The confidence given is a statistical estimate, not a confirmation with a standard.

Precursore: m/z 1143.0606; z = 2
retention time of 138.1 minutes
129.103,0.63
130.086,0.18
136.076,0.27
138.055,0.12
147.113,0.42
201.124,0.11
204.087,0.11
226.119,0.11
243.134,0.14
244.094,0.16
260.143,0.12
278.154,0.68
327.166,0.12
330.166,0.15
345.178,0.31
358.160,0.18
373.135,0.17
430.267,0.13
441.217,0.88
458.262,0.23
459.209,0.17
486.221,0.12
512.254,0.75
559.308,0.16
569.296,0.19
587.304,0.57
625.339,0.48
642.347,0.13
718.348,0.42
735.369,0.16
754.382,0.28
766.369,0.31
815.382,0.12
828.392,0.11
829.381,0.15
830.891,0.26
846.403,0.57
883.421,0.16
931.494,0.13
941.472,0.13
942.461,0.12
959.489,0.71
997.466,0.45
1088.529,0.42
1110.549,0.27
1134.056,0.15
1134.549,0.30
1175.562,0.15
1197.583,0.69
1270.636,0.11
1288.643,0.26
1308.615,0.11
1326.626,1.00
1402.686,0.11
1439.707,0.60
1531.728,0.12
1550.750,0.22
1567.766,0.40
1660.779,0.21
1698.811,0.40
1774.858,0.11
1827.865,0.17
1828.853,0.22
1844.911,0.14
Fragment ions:
y1+ +K: 147.113
y2+ +M: 278.154
y3+ +Y: 441.217
y4+ +A: 512.254
y5+ +L: 625.339
y6+ +E: 754.382
y7+ +E: 883.421
y8+ +N: 997.466
y9+ +L: 1110.549
y10+ +S: 1197.583
y11+ +E: 1326.626
y12+ +I: 1439.707
y13+ +Q: 1567.766
y14+ +M: 1698.811
y15+ +E: 1827.865
b3+ +KTD: 345.178
b4+ +L: 458.262
b5+ +E: 587.304
b6+ +M: 718.348
b7+ +Q: 846.403
b8+ +I: 959.489
b9+ +E: 1088.529
b10+ +S: 1175.562
b11+ +L: 1288.643
b12+ +N: 1402.686
b13+ +E: 1531.728
b13++: 766.369
b14+ +E: 1660.779
b14++: 830.891
b16+ +LA: 1844.911
y1-H2O+: 129.103
y1-NH3+: 130.086
y2-H2O+: 260.143
y11-H2O+: 1308.615
y13-NH3+: 1550.750
b3-H2O+: 327.166
b5-H2O+: 569.296
b7-H2O+: 828.392
b7-NH3+: 829.381
b8-H2O+: 941.472
b8-NH3+: 942.461
b11-H2O+: 1270.636
a4+: 430.267
a5+: 559.308
a8+: 931.494
parent-H2O++: 1134.056
parent-NH3++: 1134.549
int. SL: 201.124
int. LE: 243.134
int. NE: 244.094
int. TDL: 330.166
int. DLE: 358.160
int. NEE: 373.135
int. TDLE: 459.209
int. LNEE: 486.221
immonium Y: 136.076
Candidate sequences:
* KTDLEMQIESLNEELAYMK, probability 0.99
Formula: C98H161N23O35S2; Calculated monoisotopic mass: 2284.0967 Da; Precursor error: +4.4 ppm; Explained intensity: 94%; From protein: Keratin, type I cytoskeletal 13 (KRT13, P13646); Measured neutral mass: 2284.107 Da

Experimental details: The sample was obtained from Homo sapiens. Recorded for this sample: material: stimulated saliva; extract: LysC and trypsin digest; method: nano-LC C18 reversed phase, Q Exactive HF, top12 DDA HCD. MS2 fragmentation method: HCD.